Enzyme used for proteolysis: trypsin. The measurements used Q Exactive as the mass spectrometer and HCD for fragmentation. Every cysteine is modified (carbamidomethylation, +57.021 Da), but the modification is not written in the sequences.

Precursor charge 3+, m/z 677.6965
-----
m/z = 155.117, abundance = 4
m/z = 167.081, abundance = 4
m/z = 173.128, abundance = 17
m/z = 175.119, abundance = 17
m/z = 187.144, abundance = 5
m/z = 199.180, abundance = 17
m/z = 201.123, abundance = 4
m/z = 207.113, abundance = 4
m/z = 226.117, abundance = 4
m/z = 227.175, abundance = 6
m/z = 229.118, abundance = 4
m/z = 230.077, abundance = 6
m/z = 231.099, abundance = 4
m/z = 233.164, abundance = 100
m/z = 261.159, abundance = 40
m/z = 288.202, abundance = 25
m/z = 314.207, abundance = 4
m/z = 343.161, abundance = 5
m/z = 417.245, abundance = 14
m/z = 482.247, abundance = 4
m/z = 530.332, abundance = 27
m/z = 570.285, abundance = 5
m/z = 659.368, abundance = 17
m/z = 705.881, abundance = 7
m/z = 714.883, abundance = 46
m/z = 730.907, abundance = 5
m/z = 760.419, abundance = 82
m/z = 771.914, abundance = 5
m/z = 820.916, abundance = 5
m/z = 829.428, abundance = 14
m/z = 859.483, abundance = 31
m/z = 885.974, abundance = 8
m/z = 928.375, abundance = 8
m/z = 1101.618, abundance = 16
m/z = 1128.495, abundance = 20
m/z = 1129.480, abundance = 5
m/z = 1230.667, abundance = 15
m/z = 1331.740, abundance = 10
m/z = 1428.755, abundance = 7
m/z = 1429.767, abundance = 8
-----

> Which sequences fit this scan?
FLIDNPTEK[GG]VTEIELR (confident, 99%)

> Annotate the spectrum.
175.12  y1
288.20  y2
417.25  y3
530.33  y4
659.37  y5
760.42  y6
859.48  y7
1101.62  y8
1230.67  y9
1331.74  y10
1428.76  y11
714.88  y11(2+)
771.91  y12(2+)
829.43  y13(2+)
885.97  y14(2+)
261.16  b2
705.88  y11-18(2+)
820.92  y13-17(2+)
233.16  a2
173.13  int VT-28
199.18  int LI-28
201.12  int VT
227.18  int LI
229.12  int ID
230.08  int DN
231.10  int TE
343.16  int IDN
570.29  int PTEK[GG]
1429.77  y11 iso1

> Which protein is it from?
Cleavage and polyadenylation specificity factor subunit 2 (Cpsf2, O35218), residues 367 to 382.

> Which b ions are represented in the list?
b2.

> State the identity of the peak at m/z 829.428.
The peak at m/z 829.428 is the ion y13(2+), which here means the last 13 residues (DNPTEKVTEIELR), charge 2+.